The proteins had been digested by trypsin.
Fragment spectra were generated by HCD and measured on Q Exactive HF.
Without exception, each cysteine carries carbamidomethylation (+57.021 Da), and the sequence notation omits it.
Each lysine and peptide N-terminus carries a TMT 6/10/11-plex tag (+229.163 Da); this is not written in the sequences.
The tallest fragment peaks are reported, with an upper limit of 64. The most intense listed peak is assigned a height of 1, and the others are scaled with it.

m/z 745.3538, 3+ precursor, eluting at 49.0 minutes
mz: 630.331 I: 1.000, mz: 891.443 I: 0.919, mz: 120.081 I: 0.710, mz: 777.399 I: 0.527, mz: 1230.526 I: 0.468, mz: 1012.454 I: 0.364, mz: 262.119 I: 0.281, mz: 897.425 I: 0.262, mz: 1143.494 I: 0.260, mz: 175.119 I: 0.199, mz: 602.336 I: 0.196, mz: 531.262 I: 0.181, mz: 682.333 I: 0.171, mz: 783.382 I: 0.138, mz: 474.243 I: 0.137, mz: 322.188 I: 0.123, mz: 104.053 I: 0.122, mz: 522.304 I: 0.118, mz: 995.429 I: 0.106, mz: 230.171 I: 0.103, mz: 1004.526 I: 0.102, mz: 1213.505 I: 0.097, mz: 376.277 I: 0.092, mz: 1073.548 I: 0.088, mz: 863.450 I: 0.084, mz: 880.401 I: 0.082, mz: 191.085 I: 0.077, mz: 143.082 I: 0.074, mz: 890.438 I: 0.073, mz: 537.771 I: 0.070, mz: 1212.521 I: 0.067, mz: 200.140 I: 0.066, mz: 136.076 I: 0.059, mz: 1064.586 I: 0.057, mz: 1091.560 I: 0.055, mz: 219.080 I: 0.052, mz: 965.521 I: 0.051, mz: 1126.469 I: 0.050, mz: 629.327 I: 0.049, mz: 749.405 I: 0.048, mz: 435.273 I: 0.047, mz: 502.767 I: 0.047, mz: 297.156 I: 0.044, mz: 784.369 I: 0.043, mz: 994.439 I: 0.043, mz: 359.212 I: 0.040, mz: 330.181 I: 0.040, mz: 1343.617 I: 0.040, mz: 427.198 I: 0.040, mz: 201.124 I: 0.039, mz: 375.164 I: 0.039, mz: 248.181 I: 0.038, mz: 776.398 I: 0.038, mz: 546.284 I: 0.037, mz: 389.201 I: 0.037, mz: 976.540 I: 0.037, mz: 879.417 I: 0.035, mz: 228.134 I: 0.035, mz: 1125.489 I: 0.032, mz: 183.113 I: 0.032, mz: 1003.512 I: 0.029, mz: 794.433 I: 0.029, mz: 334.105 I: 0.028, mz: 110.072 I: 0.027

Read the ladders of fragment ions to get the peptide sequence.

With a charge of 3+, the precursor at m/z 745.3538 amounts to 2233.040 Da as a neutral molecule.

The y ladder begins at 19.018 (water plus a proton) and is read from the C-terminus:
y1 175.119: +156.101 = R
y2 322.188: +147.069 = F
y3 435.273: +113.085 = L/I
y4 522.304: +87.031 = S
y5 682.333: +160.029 = C(+57.02)
y6 783.382: +101.049 = T
y7 897.425: +114.043 = N
y8 1012.454: +115.029 = D
y9 1143.494: +131.040 = M
y10 1230.526: +87.032 = S
y11 1343.617: +113.091 = L/I
Beyond the last y ion, up to the whole peptide (MH+): 890.43 = a stretch of undetermined residues

The b series goes from the N-terminus, and its starting value is a proton (1.007):
b1 359.212: +358.205 = E with the terminal +229.16
b2 474.243: +115.031 = D
b3 531.262: +57.019 = G
b4 630.331: +99.069 = V
b5 777.399: +147.068 = F
b6 891.443: +114.044 = N
b7 1004.526: +113.083 = L/I
b8 1091.560: +87.034 = S

With a calculated mass of 2233.035 Da, EDGVFNISMDNTCSLFR is the matched peptide. The ladders do not distinguish L from I.

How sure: 0.99
Matched peaks: 104.053 is immonium M, 120.081 is immonium F, 175.119 is y_1, 183.113 is int(IS-H2O), 191.085 is int(SM-CO), 200.140 is int(NI-CO), 201.124 is int(IS), 219.080 is int(SM), 228.134 is int(NI), 230.171 is whole tag, 262.119 is int(FN), 322.188 is y_2, 334.105 is int(SMD), 359.212 is b_1, 435.273 is y_3, 474.243 is b_2, 522.304 is y_4, 531.262 is b_3, 602.336 is a_4, 630.331 is b_4, 682.333 is y_5, 749.405 is a_5, 777.399 is b_5, 783.382 is y_6, 863.450 is a_6, 879.417 is y_7-H2O, 880.401 is y_7-NH3, 891.443 is b_6, 897.425 is y_7, 994.439 is y_8-H2O, 995.429 is y_8-NH3, 1004.526 is b_7, 1012.454 is y_8, 1073.548 is b_8-H2O, 1091.560 is b_8, 1125.489 is y_9-H2O, 1126.469 is y_9-NH3, 1143.494 is y_9, 1212.521 is y_10-H2O, 1213.505 is y_10-NH3, 1230.526 is y_10, 1343.617 is y_11